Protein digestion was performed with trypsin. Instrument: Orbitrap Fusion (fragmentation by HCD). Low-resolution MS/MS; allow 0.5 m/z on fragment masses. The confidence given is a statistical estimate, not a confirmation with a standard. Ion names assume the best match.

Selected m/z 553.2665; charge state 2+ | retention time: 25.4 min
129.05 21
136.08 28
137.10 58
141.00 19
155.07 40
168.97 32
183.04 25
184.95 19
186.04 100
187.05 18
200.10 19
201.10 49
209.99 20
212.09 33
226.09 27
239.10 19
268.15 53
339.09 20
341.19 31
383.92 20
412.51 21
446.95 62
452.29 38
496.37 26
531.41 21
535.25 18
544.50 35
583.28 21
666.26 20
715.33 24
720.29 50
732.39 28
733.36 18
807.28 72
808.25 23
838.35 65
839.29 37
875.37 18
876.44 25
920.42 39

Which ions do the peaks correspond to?
y1 +K[Label:13C(6)15N(2)] 155.07; y2 +A 226.09; y3 +D 341.19; y6 +SYE 720.29; y7 +S 807.28; y8 +L 920.42; b2 +AN 186.04; y1-H2O 137.10; b2-NH3 168.97; parent-H2O^2 544.50; Y immonium 136.08; y7+i 808.25

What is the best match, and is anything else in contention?
1. ANLSSYEDAK[Label:13C(6)15N(2)] (99%)